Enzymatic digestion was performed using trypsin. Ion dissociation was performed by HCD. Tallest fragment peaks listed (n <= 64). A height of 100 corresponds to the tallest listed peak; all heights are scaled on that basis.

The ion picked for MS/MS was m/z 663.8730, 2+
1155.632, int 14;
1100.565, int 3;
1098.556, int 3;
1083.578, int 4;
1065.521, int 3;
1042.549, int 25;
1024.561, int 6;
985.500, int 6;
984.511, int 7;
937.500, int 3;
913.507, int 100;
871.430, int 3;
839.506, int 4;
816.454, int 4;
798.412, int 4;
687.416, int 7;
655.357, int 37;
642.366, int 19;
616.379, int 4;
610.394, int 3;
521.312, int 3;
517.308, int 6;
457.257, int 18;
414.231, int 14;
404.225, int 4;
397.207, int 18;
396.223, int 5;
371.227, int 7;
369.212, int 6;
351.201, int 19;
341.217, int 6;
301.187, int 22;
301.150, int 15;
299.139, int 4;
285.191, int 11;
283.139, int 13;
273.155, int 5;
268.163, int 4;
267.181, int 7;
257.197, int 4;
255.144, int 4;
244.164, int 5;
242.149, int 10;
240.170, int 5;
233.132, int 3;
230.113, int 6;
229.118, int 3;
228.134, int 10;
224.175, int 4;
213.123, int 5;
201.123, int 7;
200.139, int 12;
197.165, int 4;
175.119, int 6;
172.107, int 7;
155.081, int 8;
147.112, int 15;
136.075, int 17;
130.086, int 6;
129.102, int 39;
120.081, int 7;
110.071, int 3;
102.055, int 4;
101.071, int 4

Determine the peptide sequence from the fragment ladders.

The precursor ion (m/z 663.8730, charge 2+) has a neutral mass of 1325.731 Da.

Starting from water plus a proton (19.018), the y series reads from the C-terminus:
y1 175.119: +156.101 = R
y3 404.225: +229.106 = possibly Q + T (order not shown)
y4 517.308: +113.083 = L/I
y5 616.379: +99.071 = V
y6 687.416: +71.037 = A
y7 816.454: +129.038 = E
y8 913.507: +97.053 = P
y9 1042.549: +129.042 = E
y10 1155.632: +113.083 = L/I
Between the last y ion and the whole peptide (MH+): 171.11 = K with the terminal +43.01

b series, N-terminal residue first, counted from a proton (1.007):
b1 172.107: +171.100 = K with the terminal +43.01
b2 285.191: +113.084 = L/I
b3 414.231: +129.040 = E

That gives (carb)-KLEPEAVL{229.106}R; these steps do not settle the rest. Each L may be isoleucine.

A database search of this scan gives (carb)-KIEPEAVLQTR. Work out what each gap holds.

QT accounts for the 229.106 gap (calc. 229.106).
Calculated mass 1325.730 Da; observed 1325.731 Da.

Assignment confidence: firm, 99%
Fragment matches: 101.071 imm. Q, 102.055 imm. E, 172.107 b(1)+, 175.119 y(1)+, 230.113 internal-QT, 242.149 internal-LQ, 257.197 a(2)+, 267.181 b(2)-H2O+, 268.163 b(2)-NH3+, 285.191 b(2)+, 341.217 internal-VLQ, 396.223 b(3)-H2O+, 397.207 b(3)-NH3+, 404.225 y(3)+, 414.231 b(3)+, 457.257 y(8)++, 517.308 y(4)+, 616.379 y(5)+, 655.357 precursor-NH3++, 687.416 y(6)+, 816.454 y(7)+, 913.507 y(8)+, 1042.549 y(9)+, 1155.632 y(10)+